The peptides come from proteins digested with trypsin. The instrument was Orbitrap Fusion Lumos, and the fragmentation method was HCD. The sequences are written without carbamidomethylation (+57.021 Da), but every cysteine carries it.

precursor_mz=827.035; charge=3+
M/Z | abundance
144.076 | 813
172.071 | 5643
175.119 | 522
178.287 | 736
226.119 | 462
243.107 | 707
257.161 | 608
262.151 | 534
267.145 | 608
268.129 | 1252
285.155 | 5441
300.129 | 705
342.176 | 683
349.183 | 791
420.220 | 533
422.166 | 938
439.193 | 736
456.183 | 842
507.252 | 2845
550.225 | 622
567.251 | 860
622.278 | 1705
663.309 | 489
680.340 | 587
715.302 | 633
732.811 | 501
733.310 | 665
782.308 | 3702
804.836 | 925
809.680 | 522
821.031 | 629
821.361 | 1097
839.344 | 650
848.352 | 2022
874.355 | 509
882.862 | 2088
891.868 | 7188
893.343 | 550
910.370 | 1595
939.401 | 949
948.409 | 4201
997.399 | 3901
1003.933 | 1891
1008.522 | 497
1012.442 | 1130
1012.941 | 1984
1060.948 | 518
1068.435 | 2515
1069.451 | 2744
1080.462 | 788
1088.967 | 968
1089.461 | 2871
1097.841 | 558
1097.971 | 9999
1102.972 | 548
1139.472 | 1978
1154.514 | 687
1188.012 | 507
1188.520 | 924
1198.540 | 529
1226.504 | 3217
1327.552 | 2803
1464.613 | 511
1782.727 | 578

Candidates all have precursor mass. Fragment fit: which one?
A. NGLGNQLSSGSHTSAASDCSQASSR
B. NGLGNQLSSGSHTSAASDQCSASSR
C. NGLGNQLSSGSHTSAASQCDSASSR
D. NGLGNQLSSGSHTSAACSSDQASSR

The answer is C, NGLGNQLSSGSHTSAASQCDSASSR. The b and y ion matches total 24 for A, 25 for B, 27 for C and 24 for D.

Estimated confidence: high, 99%
Assigned peaks: 144.076 [a2+]; 172.071 [b2+]; 175.119 [y1+]; 243.107 [internal NQ]; 257.161 [a3+]; 262.151 [y2+]; 267.145 [b3-H2O+]; 268.129 [b3-NH3+]; 285.155 [b3+]; 300.129 [internal GNQ]; 342.176 [b4+]; 349.183 [y3+]; 420.220 [y4+]; 439.193 [b5-NH3+]; 507.252 [y5+]; 567.251 [b6-NH3+]; 622.278 [y6+]; 680.340 [b7-NH3+]; 732.811 [y14++]; 733.310 [y14++ M+1]; 782.308 [y7+]; 804.836 [y16++]; 821.031 [parent-H2O+++]; 821.361 [parent-NH3+++]; 839.344 [y17-H2O++]; 848.352 [y17++]; 882.862 [y18-H2O++]; 891.868 [y18++]; 893.343 [y8-NH3+]; 910.370 [y8+]; 939.401 [y19-H2O++]; 948.409 [y19++]; 997.399 [y9+]; 1003.933 [y20-NH3++]; 1012.442 [y20++]; 1012.941 [y20++ M+1]; 1060.948 [y21-NH3++]; 1068.435 [y10+]; 1069.451 [y21++]; 1088.967 [y22-H2O++]; 1089.461 [y22-NH3++]; 1097.971 [y22++]; 1139.472 [y11+]; 1154.514 [y23++]; 1226.504 [y12+]; 1327.552 [y13+]; 1464.613 [y14+]; 1782.727 [y18+]